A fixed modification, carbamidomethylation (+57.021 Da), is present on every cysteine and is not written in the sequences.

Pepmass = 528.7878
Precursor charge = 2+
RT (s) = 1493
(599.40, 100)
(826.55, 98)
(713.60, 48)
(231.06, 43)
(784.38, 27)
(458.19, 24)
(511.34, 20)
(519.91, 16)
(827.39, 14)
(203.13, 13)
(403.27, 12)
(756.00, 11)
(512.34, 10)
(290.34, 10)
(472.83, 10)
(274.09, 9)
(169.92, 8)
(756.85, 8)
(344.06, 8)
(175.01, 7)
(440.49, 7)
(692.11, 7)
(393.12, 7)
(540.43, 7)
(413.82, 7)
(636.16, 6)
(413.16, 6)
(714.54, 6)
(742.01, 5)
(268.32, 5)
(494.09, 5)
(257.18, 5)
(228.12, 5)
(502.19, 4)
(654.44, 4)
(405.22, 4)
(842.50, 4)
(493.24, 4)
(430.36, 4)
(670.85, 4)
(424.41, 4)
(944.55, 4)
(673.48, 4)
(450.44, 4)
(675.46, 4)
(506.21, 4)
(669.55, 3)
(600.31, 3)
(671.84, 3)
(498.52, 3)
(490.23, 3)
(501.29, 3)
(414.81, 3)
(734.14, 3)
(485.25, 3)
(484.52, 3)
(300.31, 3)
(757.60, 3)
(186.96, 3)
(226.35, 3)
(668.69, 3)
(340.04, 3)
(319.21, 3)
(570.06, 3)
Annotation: 175.01 -> y1 | 203.13 -> a2 | 231.06 -> b2 | 290.34 -> y2 | 403.27 -> y3 | 458.19 -> b4 | 502.19 -> y4 | 519.91 -> p-H2O^2 | 599.40 -> y5 | 600.31 -> y5 13C | 654.44 -> b6 | 713.60 -> y6 | 714.54 -> y6 13C | 826.55 -> y7 | 827.39 -> y7 13C
Suggested sequence: TELNPVLDR, 99%
Modifications: none | Elemental formula: C45H77N13O16 | Theoretical neutral mass: 1055.5611 Da | Precursor mass error: -0.1 ppm | Backbone bonds with an ion: 7 of 8 | Measured neutral mass: 1055.561 Da | Order taken from the database: T1-E2

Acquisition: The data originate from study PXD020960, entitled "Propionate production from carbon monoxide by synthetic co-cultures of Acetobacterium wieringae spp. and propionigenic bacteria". The study covers Acetobacterium wieringae and Anaerotignum neopropionicum DSM 3847. Cell pellets lysed in SDS buffer with sonication; 60 µg protein run shortly on SDS-PAGE, lane cut into four slices, reduced, alkylated, in-gel trypsin digested, C18 cleanup; nanoLC C18 reversed phase, LTQ-Orbitrap XL positive mode, data-dependent CID MS/MS, label-free quantitation. Recorded for this sample: strain: Acetobacterium wieringae strain JM + Anaerotignum neopropionicum DSM 3847; material: cell pellet; treatment: carbon monoxide with 20 mM acetate; medium: basal medium with 1 mM formate, 0.1 g/L yeast extract, 20 mM acetate, CO/N2/CO2 (50:30:20) headspace; time: day 15; extract: SDS lysate, in-gel trypsin digest; fraction: gel slice 3. The sample was digested using trypsin. Fragmentation by CID. Low-resolution MS/MS; allow 0.5 m/z on fragment masses.